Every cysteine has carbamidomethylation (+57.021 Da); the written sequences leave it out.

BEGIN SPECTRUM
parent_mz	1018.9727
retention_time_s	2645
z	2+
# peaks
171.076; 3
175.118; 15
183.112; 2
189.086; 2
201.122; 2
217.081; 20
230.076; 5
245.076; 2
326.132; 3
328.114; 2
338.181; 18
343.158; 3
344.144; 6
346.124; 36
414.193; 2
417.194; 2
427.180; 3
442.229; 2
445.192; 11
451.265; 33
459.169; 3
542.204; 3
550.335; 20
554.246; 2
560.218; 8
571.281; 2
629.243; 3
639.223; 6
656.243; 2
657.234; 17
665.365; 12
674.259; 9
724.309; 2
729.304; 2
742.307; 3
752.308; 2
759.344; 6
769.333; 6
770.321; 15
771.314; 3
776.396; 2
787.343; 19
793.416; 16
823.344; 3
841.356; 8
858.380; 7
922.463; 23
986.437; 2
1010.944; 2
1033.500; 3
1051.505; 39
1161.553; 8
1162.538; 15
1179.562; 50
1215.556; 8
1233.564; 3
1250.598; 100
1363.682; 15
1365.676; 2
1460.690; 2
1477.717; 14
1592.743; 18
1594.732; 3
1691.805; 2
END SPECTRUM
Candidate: TDEVDNLAQQ[Deamidated]EQDVLYR
How sure: 0.99
PTMs: deamidation on Q10
Molecular formula: C85H133N23O35
Calculated monoisotopic mass: 2035.9334 Da
Precursor error: -1.3 ppm
Backbone bonds with an ion: 15 of 16
Source protein: E3 ubiquitin-protein ligase Jade-2 (JADE2, Q9NQC1)
Position in protein: 448-464
Measured neutral mass: 2035.931 Da
Marked peaks:
- y1, 175.12
- a2, 189.09
- b2, 217.08
- int(DN), 230.08
- int(DE), 245.08
- int(DEV-18), 326.13
- b3-18, 328.11
- y2, 338.18
- int(DNL), 343.16
- int(DEV), 344.14
- b3, 346.12
- a4, 417.19
- b4-18, 427.18
- int(VDNL), 442.23
- b4, 445.19
- y3, 451.27
- int(DEVD), 459.17
- b5-18, 542.20
- y4, 550.34
- b5, 560.22
- b6-18, 656.24
- b6-17, 657.23
- y5, 665.37
- b6, 674.26
- b7-18, 769.33
- b7-17, 770.32
- y6-17, 776.40
- b7, 787.34
- y6, 793.42
- b8-17, 841.36
- b8, 858.38
- y7, 922.46
- b9, 986.44
- y8-18, 1033.50
- y8, 1051.51
- y9-18, 1161.55
- y9-17, 1162.54
- y9, 1179.56
- y10-17, 1233.56
- y10, 1250.60
- y11, 1363.68
- y12-17, 1460.69
- y12, 1477.72
- y13, 1592.74
- y14, 1691.81

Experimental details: Source organism: Homo sapiens. Proteins were subjected to digestion with trypsin. Which fragmentation method? HCD.